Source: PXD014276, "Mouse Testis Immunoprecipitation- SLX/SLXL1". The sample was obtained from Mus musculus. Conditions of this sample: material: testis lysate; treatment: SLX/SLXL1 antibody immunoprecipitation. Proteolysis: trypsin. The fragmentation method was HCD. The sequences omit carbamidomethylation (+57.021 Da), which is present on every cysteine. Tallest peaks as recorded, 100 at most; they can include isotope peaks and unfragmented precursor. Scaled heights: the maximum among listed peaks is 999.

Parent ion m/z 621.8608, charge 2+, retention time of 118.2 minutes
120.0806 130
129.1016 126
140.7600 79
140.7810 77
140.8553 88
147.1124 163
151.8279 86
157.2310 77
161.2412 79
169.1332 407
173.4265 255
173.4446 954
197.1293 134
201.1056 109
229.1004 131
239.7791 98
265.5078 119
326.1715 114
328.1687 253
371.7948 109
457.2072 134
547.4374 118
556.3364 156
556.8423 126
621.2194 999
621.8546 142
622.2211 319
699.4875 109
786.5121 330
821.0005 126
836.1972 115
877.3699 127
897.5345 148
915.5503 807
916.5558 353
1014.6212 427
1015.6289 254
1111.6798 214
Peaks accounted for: 147.1124 is y1 | 699.4875 is y6 | 786.5121 is y7 | 915.5503 is y8 | 1014.6212 is y9 | 1111.6798 is y10 | 556.3364 is y10++ | 229.1004 is b2 | 328.1687 is b3 | 457.2072 is b4 | 129.1016 is y1-H2O | 897.5345 is y8-H2O | 201.1056 is a2 | 169.1332 is internal PV-CO | 197.1293 is internal PV | 326.1715 is internal PVE | 556.8423 is y10++ isotope | 916.5558 is y8 isotope | 1015.6289 is y9 isotope
Top hit: MPVESLNVLLK
Estimated probability: 0.99
Elemental formula: C56H99N13O16S
Monoisotopic mass: 1241.7053 Da
Error: +1.4 ppm
Matched intensity: 52%
Backbone bonds with an ion: 6 of 10
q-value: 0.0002
Protein: Coiled-coil domain-containing protein 169 (Ccdc169, Q8BXX9)
Location: 103-113
Species: Mus musculus
Order not fixed by the main ion series: L6-L10